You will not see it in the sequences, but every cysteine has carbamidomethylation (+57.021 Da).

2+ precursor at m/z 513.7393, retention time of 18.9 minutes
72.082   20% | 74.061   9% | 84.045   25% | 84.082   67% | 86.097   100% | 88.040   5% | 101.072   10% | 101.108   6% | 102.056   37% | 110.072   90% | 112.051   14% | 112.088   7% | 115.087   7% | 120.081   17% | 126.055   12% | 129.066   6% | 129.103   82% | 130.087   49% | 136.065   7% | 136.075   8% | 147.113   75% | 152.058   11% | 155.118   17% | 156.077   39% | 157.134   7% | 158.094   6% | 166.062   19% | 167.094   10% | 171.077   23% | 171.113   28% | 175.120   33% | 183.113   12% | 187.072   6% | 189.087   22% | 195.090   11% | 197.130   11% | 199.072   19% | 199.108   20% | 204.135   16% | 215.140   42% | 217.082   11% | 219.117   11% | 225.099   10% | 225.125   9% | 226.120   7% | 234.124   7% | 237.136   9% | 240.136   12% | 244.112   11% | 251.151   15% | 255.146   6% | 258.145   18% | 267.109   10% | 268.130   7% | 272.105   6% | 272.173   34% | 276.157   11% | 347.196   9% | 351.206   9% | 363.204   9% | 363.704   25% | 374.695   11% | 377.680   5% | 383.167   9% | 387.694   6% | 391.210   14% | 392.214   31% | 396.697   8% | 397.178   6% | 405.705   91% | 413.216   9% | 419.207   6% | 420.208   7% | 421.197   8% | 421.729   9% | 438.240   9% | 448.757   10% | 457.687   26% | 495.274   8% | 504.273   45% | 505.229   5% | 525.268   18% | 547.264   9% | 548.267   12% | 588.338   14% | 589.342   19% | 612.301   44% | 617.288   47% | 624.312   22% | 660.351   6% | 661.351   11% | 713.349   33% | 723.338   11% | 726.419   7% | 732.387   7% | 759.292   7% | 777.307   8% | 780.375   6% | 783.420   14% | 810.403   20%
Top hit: ESPTSSSFGK 99%
PTMs: none
Elemental formula: C43H67N11O18
Monoisotopic mass: 1025.4666 Da
Intensity explained: 36%
Protein: Zinc finger protein 318 (ZNF318, Q5VUA4)
Position in protein: 1266-1275
Protein's organism: Homo sapiens
Measured neutral mass: 1025.464 Da
Stretches of unproven order: E1-S2
Peaks accounted for: 74.061 -> imm T; 84.045 -> imm E-18; 84.082 -> imm K-17; 101.108 -> imm K; 102.056 -> a1; 120.081 -> imm F; 129.103 -> y1-18; 130.087 -> y1-17; 147.113 -> y1; 189.087 -> a2; 199.072 -> b2-18; 204.135 -> y2; 217.082 -> b2; 351.206 -> y3; 396.697 -> y8-18^2+; 397.178 -> b4-18; 405.705 -> y8^2+; 438.240 -> y4; 505.229 -> p-17^2+; 525.268 -> y5; 612.301 -> y6; 713.349 -> y7; 810.403 -> y8

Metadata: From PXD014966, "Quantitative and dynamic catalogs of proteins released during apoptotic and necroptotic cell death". Origin (species): Homo sapiens. Urea denaturation and sonication, DTT reduction, iodoacetamide alkylation, LysC/trypsin overnight digestion, C18 StageTip cleanup; label-free LC-MS/MS on Orbitrap instruments. Experimental condition: time: 1 h; method: label-free. Protein digestion was performed with trypsin. Ion dissociation was performed by HCD.